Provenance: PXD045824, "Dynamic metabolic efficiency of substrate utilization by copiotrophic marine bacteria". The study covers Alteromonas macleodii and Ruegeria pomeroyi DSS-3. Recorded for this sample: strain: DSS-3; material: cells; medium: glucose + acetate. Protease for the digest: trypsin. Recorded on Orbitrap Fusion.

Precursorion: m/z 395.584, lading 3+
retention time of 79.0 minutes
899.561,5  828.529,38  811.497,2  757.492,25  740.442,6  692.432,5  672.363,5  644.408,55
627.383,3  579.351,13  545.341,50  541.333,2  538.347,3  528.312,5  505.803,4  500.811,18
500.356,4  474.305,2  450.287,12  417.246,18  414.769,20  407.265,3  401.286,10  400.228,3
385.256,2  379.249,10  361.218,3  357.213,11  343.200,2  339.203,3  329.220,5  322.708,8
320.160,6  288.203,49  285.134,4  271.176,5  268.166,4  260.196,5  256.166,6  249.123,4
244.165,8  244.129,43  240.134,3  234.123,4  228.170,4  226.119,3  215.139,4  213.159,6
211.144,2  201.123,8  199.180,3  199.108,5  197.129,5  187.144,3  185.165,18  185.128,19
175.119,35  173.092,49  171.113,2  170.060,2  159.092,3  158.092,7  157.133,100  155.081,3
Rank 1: AITAALVKELR
Certainty: 0.99
Elemental formula: C53H97N15O15 | Backbone bonds with an ion: 9 of 10 | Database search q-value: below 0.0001 | Species: Ruegeria pomeroyi
Fragment annotation: {"internal TA-H2O": 155.081, "a2": 157.133, "y1-NH3": 158.092, "internal TA": 173.092, "y1": 175.119, "b2": 185.128, "internal LV-CO": 185.165, "internal IT-CO": 187.144, "internal IT-H2O": 197.129, "internal LV": 213.159, "internal IT": 215.139, "internal TAA-H2O": 226.119, "internal VK": 228.170, "internal TAA": 244.129, "internal AAL": 256.166, "b3-H2O": 268.166, "y2-NH3": 271.176, "y2": 288.203, "y5++": 322.708, "a4": 329.220, "b4-H2O": 339.203, "b4": 357.213, "y6++": 379.249, "y7++": 414.769, "y3": 417.246, "y8++": 450.287, "y9++": 500.811, "y4-NH3": 528.312, "b6": 541.333, "y4": 545.341, "y5-NH3": 627.383, "y5": 644.408, "y6": 757.492, "y7-NH3": 811.497, "y7": 828.529, "y8": 899.561}